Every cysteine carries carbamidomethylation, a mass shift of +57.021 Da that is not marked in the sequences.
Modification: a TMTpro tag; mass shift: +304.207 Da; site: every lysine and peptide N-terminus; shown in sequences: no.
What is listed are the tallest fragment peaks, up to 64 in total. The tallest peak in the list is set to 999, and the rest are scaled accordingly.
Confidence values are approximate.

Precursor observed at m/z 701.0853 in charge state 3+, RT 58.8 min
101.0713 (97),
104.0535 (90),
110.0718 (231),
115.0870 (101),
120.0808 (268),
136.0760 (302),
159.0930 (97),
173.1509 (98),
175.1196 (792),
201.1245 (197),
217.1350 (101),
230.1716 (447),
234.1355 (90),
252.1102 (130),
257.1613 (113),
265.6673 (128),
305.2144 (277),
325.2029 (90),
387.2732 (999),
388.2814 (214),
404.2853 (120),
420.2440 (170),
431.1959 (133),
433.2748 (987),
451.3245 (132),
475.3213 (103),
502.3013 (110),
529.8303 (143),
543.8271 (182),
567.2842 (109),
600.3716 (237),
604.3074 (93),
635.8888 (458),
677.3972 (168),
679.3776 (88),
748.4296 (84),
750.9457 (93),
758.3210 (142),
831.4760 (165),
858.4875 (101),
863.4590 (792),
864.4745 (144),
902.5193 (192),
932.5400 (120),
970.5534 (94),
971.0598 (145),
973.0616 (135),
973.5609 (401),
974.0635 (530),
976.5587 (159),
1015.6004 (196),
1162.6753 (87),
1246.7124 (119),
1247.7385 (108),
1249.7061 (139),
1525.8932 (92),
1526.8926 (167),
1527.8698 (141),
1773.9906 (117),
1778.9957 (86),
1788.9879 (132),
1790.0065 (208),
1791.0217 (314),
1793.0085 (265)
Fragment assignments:
- 175.1196: y1
- 387.2732: y3
- 502.3013: y4
- 831.4760: y7
- 902.5193: y8
- 1015.6004: y9
- 1162.6753: y10
- 1249.7061: y11
- 420.2440: b1
- 543.8271: b4 2+
- 600.3716: b5 2+
- 635.8888: b6 2+
- 750.9457: b8 2+
- 257.1613: y2-NH3
- 104.0535: immonium M
- 120.0808: immonium F
- 305.2144: cleaved tag
Top candidate: DKSFLAMVVDIVR (99%)
Chemical formula: C83[13C]14H163N19[15N]4O25S | Calculated mass: 2100.2262 Da | Mass error: +3.7 ppm | Source protein: Pyridoxal kinase (Pdxk, Q8K183) | Protein's organism: Mus musculus | Order taken from the database: M7-V8, I11-V12

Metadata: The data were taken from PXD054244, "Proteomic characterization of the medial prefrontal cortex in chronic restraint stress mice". The sample was obtained from Mus musculus. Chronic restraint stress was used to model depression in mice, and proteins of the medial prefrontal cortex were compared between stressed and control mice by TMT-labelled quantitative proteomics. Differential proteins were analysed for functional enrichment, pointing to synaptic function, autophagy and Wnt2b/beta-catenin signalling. Sample conditions: material: medial prefrontal cortex. Proteins were proteolysed with trypsin. MS/MS acquired on Orbitrap Fusion Lumos.